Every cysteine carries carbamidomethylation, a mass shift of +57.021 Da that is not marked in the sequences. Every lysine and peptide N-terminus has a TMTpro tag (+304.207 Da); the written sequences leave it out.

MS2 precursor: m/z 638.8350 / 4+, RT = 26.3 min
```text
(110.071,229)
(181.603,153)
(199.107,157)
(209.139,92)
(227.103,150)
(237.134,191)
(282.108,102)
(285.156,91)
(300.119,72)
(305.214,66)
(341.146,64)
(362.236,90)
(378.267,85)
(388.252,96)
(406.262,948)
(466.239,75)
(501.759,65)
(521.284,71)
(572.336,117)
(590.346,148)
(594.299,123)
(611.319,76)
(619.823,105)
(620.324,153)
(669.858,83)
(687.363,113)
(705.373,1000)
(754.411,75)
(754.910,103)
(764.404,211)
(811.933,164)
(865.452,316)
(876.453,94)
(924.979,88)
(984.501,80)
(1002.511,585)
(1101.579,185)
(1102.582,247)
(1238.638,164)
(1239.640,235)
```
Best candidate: TPSDPENGLVHVHTGIQFGSR
Confidence: 0.99
Formula: C105[13C]7H175N31[15N]2O35 | Monoisotopic mass: 2551.3104 Da | Matched intensity: 87% | Backbone bonds with an ion: 11 of 20 | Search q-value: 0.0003 | Protein match: Complement component receptor 1-like protein (Cr1l, Q64735) | Protein's organism: Mus musculus | Order not fixed by the main ion series: P2-S3, P5-N7, G8-V10, G15-I16, F18-R21
Annotation: 110.071 imm H; 199.107 internal PE-CO; 209.139 internal VH-CO; 227.103 internal PE; 237.134 internal VH; 282.108 internal PSD-H2O; 285.156 internal NGL; 300.119 internal PSD; 305.214 cleaved tag; 341.146 internal PEN; 378.267 a1+; 406.262 b1+; 466.239 y4+; 501.759 y9++; 572.336 b3-H2O+; 590.346 b3+; 594.299 y5+; 619.823 y11++; 620.324 y11++ isotope; 687.363 b4-H2O+; 705.373 b4+; 754.411 y14++; 754.910 y14++ isotope; 764.404 y7+; 865.452 y8+; 984.501 y9-H2O+; 1002.511 y9+; 1101.579 y10+; 1102.582 y10+ isotope; 1238.638 y11+; 1239.640 y11+ isotope

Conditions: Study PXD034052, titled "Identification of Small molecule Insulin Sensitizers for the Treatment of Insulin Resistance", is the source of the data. Sample source (organism): Mus musculus. Reduction, alkylation, SP3 cleanup, trypsin/Lys-C digestion, TMTpro-16plex labelling, pooling, basic pH reverse-phase fractionation (24 fractions, 12 analysed), stage-tip desalting, LC-MS/MS on Orbitrap Eclipse. Experimental condition: multiplex: pooled TMTpro-16plex channels of mixed experimental conditions. Digested with trypsin. Instrument: Orbitrap Eclipse; fragmentation: HCD.